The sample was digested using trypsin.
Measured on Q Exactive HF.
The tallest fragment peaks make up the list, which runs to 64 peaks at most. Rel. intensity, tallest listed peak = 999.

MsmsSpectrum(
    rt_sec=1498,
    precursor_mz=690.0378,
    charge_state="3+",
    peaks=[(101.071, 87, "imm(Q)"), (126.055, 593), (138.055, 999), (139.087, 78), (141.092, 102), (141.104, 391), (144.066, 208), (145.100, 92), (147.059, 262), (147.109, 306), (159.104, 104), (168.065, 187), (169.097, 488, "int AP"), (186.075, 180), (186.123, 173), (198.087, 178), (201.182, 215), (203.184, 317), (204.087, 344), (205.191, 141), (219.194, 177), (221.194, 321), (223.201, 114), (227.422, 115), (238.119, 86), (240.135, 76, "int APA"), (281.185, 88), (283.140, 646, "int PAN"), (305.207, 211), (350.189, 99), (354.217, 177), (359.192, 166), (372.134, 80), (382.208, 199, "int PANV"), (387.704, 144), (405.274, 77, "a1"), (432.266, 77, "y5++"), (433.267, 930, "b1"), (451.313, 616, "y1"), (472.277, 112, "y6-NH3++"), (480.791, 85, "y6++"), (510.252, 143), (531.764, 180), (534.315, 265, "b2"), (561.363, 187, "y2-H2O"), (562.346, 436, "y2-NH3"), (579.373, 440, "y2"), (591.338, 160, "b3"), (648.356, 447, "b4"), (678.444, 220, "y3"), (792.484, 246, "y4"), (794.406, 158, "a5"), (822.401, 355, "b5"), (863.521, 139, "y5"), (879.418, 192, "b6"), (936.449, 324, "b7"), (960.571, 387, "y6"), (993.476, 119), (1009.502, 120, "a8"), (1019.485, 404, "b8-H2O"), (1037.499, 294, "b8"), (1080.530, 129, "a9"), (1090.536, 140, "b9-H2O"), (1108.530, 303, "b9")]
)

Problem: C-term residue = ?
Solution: K = lysine.

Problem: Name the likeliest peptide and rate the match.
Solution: (itraq8)-QTGGC(pam)GGTAPANVQK(itraq8) (strong, 90%)

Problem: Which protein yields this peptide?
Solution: Aminoacyl tRNA synthase complex-interacting multifunctional protein 2 (A0A8C2R343), residues 287 to 301; it is shared, with other genes numbering 1.

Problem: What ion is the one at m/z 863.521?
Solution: m/z 863.521 is labelled y5, which refers to the last 5 residues (ANVQK), charge 1+.

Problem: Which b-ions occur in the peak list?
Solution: b1, b2, b3, b4, b5, b6, b7, b8 and b9.

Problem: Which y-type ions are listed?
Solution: y1, y2, y3, y4, y5 and y6.